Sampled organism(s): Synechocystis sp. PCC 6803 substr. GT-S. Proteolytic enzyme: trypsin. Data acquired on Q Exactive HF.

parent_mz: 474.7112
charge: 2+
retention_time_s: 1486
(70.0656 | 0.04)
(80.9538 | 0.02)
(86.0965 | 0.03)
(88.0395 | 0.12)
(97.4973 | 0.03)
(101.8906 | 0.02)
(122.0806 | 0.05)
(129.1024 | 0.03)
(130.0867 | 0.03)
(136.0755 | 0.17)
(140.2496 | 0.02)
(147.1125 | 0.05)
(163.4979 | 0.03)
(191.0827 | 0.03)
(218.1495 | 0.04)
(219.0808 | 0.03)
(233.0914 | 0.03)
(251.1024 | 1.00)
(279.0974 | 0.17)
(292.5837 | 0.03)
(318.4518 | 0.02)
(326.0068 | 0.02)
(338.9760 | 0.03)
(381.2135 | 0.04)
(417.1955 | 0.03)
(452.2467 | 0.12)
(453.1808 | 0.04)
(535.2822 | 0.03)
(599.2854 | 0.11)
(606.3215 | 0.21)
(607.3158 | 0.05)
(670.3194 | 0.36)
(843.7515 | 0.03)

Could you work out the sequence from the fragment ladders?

The precursor's neutral mass is 947.408 Da, given m/z 474.7112 and charge 2+.

y fragments, read from the C-terminus, starting with one water and one proton (19.018):
y1 147.1125: +128.0947 = K
y2 218.1495: +71.0370 = A
y3 381.2135: +163.0640 = Y
y4 452.2467: +71.0332 = A
y5 599.2854: +147.0387 = M(+15.99)
y6 670.3194: +71.0340 = A
Intact peptide (MH+) less the final y ion: 278.10 = possibly D + Y, or F + M, or M + M(+15.99) (order not shown)

Result: {278.10}AM[Oxidation]AYAK, incomplete where a mass is shown.

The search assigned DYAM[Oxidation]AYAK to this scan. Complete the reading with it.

278.10 = DY (calculated 278.090)
Calculated mass 947.406 Da; observed 947.408 Da.

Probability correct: 0.99
Identified fragments: a1 88.0395; y1-H2O 129.1024; y1-NH3 130.0867; Imm-Y 136.0755; y1 147.1125; AM[Oxidation]-CO internal 191.0827; y2 218.1495; AM[Oxidation] internal 219.0808; a2 251.1024; b2 279.0974; y3 381.2135; y7²⁺ 417.1955; y4 452.2467; YAM[Oxidation]A internal 453.1808; y5-CH4SO 535.2822; y5 599.2854; y6-CH4SO 606.3215; y6 670.3194